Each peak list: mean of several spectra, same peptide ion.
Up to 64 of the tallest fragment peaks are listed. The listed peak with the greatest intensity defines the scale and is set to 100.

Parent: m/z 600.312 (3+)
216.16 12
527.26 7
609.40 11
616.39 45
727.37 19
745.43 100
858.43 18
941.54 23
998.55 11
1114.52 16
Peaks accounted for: y5 616.39, y6 745.43, y8 941.54, y9 998.55, b8 858.43, y6-H2O 727.37
Sequence: VTIEGWN(deam)GPVEIDQIK (0.90)
Modifications: deamidation on N7
Elemental formula: C81H127N19O27
Explained intensity: 82%
Bonds covered: 4 of 15
Protein: Uracil phosphoribosyltransferase (upp, P0A8F0)
Protein positions: 52-67
Taxon: Escherichia coli

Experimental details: Species: Escherichia coli. For these spectra the fragmentation method was HCD. Fragment tolerance: 0.5 m/z.